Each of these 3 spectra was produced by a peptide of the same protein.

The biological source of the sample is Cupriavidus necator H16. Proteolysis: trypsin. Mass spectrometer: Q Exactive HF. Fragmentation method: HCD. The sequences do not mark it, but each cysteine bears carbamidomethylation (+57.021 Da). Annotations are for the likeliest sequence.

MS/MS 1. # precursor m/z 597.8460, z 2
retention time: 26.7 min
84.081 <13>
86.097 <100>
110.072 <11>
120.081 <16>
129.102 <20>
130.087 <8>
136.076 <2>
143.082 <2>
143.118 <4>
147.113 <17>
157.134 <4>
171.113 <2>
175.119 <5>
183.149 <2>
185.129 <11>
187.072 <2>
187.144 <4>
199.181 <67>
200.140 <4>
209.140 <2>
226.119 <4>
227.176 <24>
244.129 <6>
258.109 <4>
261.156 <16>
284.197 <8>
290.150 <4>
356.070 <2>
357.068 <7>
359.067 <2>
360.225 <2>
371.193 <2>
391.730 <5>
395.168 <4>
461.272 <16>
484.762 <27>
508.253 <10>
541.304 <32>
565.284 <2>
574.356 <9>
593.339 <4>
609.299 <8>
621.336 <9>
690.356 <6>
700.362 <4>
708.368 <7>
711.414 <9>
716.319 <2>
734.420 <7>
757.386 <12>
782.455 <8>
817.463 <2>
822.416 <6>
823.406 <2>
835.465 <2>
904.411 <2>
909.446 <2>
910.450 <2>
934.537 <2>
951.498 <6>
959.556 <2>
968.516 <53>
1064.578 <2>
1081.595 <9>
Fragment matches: 147.113 (y1 +K); 261.156 (y2 +N); 360.225 (y3 +V); 461.272 (y4 +T); 574.356 (y5 +I); 711.414 (y6 +H); 782.455 (y7 +A); 391.730 (y7²⁺); 968.516 (y9 +GE); 484.762 (y9²⁺); 1081.595 (y10 +L); 541.304 (y10²⁺); 227.176 (b2 +IL); 284.197 (b3 +G); 621.336 (b6 +EAH); 734.420 (b7 +I); 835.465 (b8 +T); 934.537 (b9 +V); 129.102 (y1-H2O); 130.087 (y1-NH3); 244.129 (y2-NH3); 951.498 (y9-NH3); 1064.578 (y10-NH3); 817.463 (b8-H2O); 199.181 (a2); 593.339 (a6); 143.118 (internal-LG-CO); 171.113 (internal-LG); 187.072 (internal-GE); 258.109 (internal-GEA); 371.193 (internal-LGEA); 395.168 (internal-GEAH); 84.081 (imm K-NH3); 86.097 (imm L/I); 110.072 (imm H)
Best candidate: ILGEAHITVNK [0.99]

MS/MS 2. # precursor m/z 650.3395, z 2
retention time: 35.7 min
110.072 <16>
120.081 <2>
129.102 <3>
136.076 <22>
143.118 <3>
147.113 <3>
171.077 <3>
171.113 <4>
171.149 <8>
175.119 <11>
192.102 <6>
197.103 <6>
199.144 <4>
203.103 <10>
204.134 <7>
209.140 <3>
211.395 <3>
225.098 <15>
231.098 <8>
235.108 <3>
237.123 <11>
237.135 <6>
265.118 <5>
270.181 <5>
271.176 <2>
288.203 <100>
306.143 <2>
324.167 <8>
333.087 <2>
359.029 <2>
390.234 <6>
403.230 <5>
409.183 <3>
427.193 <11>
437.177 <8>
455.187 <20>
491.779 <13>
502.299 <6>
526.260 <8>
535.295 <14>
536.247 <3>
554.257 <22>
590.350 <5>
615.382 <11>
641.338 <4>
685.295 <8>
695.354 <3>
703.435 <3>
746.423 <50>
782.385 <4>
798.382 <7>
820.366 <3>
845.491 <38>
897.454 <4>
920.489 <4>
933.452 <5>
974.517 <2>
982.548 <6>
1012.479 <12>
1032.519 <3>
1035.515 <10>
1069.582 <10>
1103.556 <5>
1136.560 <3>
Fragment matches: 175.119 (y1 +R); 288.203 (y2 +L); 403.230 (y3 +D); 502.299 (y4 +V); 615.382 (y5 +L); 746.423 (y6 +M); 845.491 (y7 +V); 982.548 (y8 +H); 491.779 (y8²⁺); 1069.582 (y9 +S); 535.295 (y9²⁺); 231.098 (b2 +TE); 455.187 (b4 +SH); 554.257 (b5 +V); 685.295 (b6 +M); 798.382 (b7 +L); 897.454 (b8 +V); 1012.479 (b9 +D); 271.176 (y2-NH3); 437.177 (b4-H2O); 536.247 (b5-H2O); 203.103 (a2); 427.193 (a4); 526.260 (a5); 641.338 (precursor-H2O²⁺); 197.103 (internal-SH-CO); 209.140 (internal-HV-CO); 225.098 (internal-SH); 237.135 (internal-HV); 324.167 (internal-SHV); 110.072 (imm H)
Best candidate: TESHVMLVDLR [0.99]

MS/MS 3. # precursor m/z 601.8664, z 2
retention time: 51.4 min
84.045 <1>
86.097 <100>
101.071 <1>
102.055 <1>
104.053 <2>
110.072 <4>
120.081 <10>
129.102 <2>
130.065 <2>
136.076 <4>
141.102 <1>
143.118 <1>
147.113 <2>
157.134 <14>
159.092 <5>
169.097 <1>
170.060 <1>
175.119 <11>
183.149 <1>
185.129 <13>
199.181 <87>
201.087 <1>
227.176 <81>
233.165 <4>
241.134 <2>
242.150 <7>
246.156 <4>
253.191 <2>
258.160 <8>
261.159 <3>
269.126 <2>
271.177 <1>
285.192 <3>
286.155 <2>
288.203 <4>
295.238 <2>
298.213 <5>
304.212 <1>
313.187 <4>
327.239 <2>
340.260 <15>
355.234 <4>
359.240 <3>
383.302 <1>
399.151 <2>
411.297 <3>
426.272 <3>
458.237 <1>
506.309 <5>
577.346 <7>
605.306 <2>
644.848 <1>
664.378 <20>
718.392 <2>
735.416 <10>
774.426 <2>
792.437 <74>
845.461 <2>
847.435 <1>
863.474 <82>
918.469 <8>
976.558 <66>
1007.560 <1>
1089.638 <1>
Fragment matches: 175.119 (y1 +R); 288.203 (y2 +L); 359.240 (y3 +A); 506.309 (y4 +F); 577.346 (y5 +A); 664.378 (y6 +S); 735.416 (y7 +A); 792.437 (y8 +G); 863.474 (y9 +A); 976.558 (y10 +I); 1089.638 (y11 +I); 227.176 (b2 +LI); 340.260 (b3 +I); 411.297 (b4 +A); 271.177 (y2-NH3); 718.392 (y7-NH3); 774.426 (y8-H2O); 845.461 (y9-H2O); 199.181 (a2); 383.302 (a4); 157.134 (internal-IA-CO); 185.129 (internal-IA); 242.150 (internal-IAG); 298.213 (internal-IIA); 313.187 (internal-IAGA); 355.234 (internal-IIAG); 86.097 (imm L/I); 120.081 (imm F)
Best candidate: LIIAGASAFALR [0.99]

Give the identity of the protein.
Serine hydroxymethyltransferase (glyA, Q0K7W0).

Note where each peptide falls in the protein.
LIIAGASAFALR (170-181), TESHVMLVDLR (312-322), ILGEAHITVNK (334-344).

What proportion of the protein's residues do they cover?
A total of 34 of 415 residues (8%).